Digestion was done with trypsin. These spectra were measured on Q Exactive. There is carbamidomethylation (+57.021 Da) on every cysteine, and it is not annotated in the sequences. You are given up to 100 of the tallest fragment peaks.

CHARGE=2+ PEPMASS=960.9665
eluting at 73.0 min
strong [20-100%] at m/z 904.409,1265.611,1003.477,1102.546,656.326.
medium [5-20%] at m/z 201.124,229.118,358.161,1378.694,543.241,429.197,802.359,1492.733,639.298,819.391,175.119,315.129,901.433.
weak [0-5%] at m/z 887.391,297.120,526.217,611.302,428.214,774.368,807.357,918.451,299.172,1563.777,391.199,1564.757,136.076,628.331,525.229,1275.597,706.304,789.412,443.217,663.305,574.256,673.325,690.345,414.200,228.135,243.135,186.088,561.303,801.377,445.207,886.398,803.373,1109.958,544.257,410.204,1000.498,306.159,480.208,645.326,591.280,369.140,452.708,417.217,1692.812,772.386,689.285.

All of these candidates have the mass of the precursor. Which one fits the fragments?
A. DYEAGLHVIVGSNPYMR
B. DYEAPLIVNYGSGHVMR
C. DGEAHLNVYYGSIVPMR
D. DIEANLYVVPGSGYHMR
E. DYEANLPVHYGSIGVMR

D: DIEANLYVVPGSGYHMR.

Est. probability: 99%
Annotation:
136.076,Imm-Y
175.119,y1
186.088,int AN
201.124,a2
228.135,int NL
229.118,b2
243.135,int IE
297.120,int EAN-H2O
299.172,int ANL
306.159,y2
315.129,int EAN
358.161,b3
391.199,int NLY
428.214,int IEAN
429.197,b4
443.217,y3
452.708,y8++
525.229,b5-H2O
526.217,b5-NH3
543.241,b5
628.331,a6
639.298,b6-NH3
656.326,b6
663.305,y5
801.377,b7-H2O
802.359,b7-NH3
807.357,y7
819.391,b7
886.398,y8-H2O
887.391,y8-NH3
901.433,b8-NH3
904.409,y8
918.451,b8
1000.498,b9-NH3
1003.477,y9
1102.546,y10
1265.611,y11
1378.694,y12
1492.733,y13
1563.777,y14
1692.812,y15